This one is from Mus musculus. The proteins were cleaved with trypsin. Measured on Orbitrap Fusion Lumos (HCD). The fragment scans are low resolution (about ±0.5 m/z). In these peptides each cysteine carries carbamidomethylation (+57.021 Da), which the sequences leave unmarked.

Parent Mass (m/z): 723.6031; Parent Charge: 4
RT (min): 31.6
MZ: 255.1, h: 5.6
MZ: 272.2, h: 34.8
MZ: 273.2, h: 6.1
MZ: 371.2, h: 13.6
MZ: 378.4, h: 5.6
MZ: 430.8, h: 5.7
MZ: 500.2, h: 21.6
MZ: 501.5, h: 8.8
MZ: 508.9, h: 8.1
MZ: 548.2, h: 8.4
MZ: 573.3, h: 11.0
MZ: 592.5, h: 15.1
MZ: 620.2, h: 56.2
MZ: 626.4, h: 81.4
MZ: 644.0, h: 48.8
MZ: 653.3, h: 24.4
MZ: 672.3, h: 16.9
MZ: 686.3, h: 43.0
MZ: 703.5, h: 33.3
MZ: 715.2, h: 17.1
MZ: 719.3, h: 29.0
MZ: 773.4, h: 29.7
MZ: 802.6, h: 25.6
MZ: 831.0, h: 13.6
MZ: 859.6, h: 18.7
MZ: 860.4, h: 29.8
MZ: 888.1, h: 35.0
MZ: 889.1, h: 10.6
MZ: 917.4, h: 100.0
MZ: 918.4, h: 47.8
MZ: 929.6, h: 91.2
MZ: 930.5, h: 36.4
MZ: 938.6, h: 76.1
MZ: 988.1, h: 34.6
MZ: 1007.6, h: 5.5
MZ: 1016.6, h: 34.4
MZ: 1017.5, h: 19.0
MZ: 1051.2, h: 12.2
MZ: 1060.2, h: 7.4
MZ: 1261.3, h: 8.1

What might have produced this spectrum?
* DRVEHLRDTEPGPTGGGTVGSSGEEVPR - near certain, 99%

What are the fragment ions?
686.3 is y6, 773.4 is y7, 860.4 is y8, 430.8 is y8++, 917.4 is y9, 508.9 is y10++, 626.4 is b10++, 703.5 is b12++, 802.6 is b14++, 831.0 is b15++, 859.6 is b16++, 573.3 is b16+++, 888.1 is b17++, 592.5 is b17+++, 938.6 is b18++, 988.1 is b19++, 1060.2 is b21++, 378.4 is y7-H2O++, 929.6 is b18-H2O++, 1007.6 is b20-H2O++, 1051.2 is b21-H2O++, 272.2 is y2 or b2, 371.2 is y3 or b3, 500.2 is b4 or y4, 1016.6 is y10 or b20++, 1261.3 is y25++ or b25++, 719.3 is prec-H2O++++, 918.4 is y9 M+1

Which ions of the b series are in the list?
b10, b12, b14, b15, b16, b17, b18, b19 and b21.